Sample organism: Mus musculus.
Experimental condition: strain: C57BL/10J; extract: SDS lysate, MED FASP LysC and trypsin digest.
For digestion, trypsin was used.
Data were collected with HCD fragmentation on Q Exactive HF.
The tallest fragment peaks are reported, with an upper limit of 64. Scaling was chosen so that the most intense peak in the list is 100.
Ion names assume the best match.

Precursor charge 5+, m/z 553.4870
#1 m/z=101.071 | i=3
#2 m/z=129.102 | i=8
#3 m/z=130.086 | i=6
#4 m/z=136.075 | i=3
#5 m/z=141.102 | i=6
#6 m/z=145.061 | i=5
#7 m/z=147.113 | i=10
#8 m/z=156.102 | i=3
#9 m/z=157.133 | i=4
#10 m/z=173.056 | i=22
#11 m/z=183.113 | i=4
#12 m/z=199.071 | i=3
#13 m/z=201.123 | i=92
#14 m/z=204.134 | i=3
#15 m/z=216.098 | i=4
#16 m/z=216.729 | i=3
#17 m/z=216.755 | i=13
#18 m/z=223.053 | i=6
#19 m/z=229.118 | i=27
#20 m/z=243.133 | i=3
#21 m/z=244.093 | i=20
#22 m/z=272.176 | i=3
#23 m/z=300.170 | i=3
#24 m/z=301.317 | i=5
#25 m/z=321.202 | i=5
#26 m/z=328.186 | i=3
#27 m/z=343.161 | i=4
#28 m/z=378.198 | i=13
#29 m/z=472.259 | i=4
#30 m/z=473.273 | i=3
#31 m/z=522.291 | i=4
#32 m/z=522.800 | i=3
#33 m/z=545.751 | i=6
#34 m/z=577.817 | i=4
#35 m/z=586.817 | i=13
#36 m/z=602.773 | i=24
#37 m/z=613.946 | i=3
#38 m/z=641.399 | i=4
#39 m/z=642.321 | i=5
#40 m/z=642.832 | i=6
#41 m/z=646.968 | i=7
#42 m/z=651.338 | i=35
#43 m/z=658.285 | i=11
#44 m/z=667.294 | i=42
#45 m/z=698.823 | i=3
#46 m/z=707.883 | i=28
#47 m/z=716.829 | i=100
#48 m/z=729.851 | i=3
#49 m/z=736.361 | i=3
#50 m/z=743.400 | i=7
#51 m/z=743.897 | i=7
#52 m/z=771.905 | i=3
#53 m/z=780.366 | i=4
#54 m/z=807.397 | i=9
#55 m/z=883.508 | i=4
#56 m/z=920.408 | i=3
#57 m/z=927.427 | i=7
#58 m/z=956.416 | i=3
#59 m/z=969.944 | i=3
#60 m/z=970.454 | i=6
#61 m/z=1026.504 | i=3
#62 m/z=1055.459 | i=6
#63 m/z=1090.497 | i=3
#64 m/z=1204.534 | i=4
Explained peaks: y1+ +K = 147.113; y2+ +G = 204.134; y6+ = 641.399; y6++ = 321.202; b15++ = 920.408; b15+++ = 613.946; b16++ +V = 969.944; b16+++ = 646.968; y1-H2O+ = 129.102; y1-NH3+ = 130.086; Imm-Q = 101.071; Imm-Y = 136.075; b16++ M+1 = 970.454
Interpretation: TFDHYCEYRRTPNGVVLAPVQLGK
Est. probability: 0.90
Error: +0.9 ppm
Explained intensity: 10%
Backbone bonds with an ion: 5 of 23
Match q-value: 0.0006
Source protein: Cytoplasmic dynein 1 heavy chain 1 (Dync1h1, Q9JHU4)
Location: 2632-2655
Organism: Mus musculus
Order not shown by the fragments: T1-V15, L17-A18, P19-L22
Another precursor seems to contribute: DIVENYFMRDSGSK/3 at m/z 554.26, with b2+ = 229.118; b3+ = 328.186; y4+ = 378.198; y7+ = 780.366; y9+ = 1090.497; y10+ = 1204.534